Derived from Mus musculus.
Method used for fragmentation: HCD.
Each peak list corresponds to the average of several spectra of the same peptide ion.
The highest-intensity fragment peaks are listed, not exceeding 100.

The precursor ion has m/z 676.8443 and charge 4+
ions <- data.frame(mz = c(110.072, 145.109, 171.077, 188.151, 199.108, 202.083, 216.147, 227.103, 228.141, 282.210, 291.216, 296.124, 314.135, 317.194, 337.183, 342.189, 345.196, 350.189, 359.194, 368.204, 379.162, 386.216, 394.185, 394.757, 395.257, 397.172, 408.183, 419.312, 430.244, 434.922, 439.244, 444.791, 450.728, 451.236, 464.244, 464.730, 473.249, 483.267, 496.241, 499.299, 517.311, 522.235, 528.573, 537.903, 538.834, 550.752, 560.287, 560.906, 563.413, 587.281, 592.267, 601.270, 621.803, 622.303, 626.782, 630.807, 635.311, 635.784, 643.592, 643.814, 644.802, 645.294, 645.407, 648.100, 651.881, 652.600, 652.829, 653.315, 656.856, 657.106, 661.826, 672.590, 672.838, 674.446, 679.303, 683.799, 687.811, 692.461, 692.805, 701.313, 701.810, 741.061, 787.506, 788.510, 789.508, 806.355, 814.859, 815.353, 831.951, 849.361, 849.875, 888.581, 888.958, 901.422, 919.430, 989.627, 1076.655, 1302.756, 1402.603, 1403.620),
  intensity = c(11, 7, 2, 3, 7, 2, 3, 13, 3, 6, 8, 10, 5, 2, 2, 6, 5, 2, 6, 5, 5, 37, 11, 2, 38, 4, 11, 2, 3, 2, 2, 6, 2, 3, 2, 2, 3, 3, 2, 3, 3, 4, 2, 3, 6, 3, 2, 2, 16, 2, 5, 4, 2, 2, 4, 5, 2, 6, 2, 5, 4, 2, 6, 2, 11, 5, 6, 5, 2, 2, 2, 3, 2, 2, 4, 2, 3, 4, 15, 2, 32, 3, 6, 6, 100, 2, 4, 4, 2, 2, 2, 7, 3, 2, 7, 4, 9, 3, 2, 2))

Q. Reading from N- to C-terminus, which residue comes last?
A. Lysine (K).

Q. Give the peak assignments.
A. 291.22: y1 +K[iTRAQ4plex], 563.41: y2 +K[iTRAQ4plex], 282.21: y2++, 692.46: y3 +E, 789.51: y4 +P, 395.26: y4++, 888.58: y5 +V, 444.79: y5++, 989.63: y6 +T, 1076.66: y7 +S, 538.83: y7++, 1302.76: y9 +PE, 651.88: y9++, 434.92: y9+++, 888.96: y14++, 741.06: y18+++, 216.15: b1 +[iTRAQ4plex]-A, 317.19: b2 +T, 815.35: b6, 408.18: b6++, 464.73: b7++ +L, 522.24: b8++ +D, 550.75: b9++ +G, 601.27: b10++ +T, 1402.60: b12 +SN, 701.81: b12++, 814.86: b14++ +PE, 674.45: y3-H2O, 386.22: b3-H3PO4, 483.27: b4-H3PO4, 359.19: b6-H3PO4++, 473.25: b8-H3PO4++, 592.27: b10-H2O++, 635.78: b11-H2O++, 652.83: b12-H3PO4++, 692.81: b12-H2O++, 806.36: b14-NH3++, 849.36: b15-H2O++, 188.15: a1, 672.59: prec-NH3++++, 199.11: internal PE-CO, 202.08: internal SN, 227.10: internal PE, 296.12: internal PES-H2O, 314.14: internal PES, 499.30: internal PEK[iTRAQ4plex], 560.29: internal PPHLD, 110.07: immonium H, 145.11: tag ion, 672.84: prec-NH3++++ isotope, 849.88: b15-H2O++ isotope, 1403.62: b12 isotope

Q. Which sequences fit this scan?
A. [iTRAQ4plex]-ATS[Phospho]PPHLDGTSNPESTVPEK[iTRAQ4plex]K[iTRAQ4plex] (confident, 98%)

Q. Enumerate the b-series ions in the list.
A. b1, b2, b6, b7, b8, b9, b10, b12 and b14.

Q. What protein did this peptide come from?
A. Protein PML (Pml, Q60953), residues 526 to 546.

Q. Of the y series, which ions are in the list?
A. y1, y2, y3, y4, y5, y6, y7, y9, y14 and y18.